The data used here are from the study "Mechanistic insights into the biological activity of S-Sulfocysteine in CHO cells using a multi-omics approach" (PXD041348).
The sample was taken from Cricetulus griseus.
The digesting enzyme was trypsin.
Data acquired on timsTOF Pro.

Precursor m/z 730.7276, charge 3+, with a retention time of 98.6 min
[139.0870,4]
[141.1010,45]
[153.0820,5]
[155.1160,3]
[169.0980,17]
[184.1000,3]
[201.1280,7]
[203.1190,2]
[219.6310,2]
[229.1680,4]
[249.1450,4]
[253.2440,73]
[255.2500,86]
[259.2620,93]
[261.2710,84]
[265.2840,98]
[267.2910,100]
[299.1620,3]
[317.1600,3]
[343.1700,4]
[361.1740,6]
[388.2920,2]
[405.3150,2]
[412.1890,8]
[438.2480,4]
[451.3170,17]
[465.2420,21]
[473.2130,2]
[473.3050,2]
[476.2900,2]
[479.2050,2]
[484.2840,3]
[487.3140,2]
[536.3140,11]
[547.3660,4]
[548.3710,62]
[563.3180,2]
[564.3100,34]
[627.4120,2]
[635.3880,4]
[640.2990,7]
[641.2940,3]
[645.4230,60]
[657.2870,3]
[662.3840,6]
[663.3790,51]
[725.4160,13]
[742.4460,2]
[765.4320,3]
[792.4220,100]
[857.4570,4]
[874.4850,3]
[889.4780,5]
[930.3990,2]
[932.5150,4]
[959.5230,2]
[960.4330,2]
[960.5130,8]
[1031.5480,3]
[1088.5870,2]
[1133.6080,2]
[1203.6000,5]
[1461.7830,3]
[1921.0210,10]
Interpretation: (+304.21)-C(+57.02)VVEPAAGDLDNPPK(+304.21)
Match confidence: 0.99
Not ruled out: -
Chemical formula: C83[13C]14H158N20[15N]4O30S
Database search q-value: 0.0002
Peak identities: y1 at 451.3170; b1 at 465.2420; a2 at 536.3140; y2 at 548.3710; b2 at 564.3100; y3-H2O at 627.4120; a3 at 635.3880; y3 at 645.4230; b3 at 663.3790; y4-NH3 at 742.4460; b4 at 792.4220; y5-NH3 at 857.4570; y5 at 874.4850; b5 at 889.4780; a6 at 932.5150; b6 at 960.5130; b7 at 1031.5480; b8 at 1088.5870; b9 at 1203.6000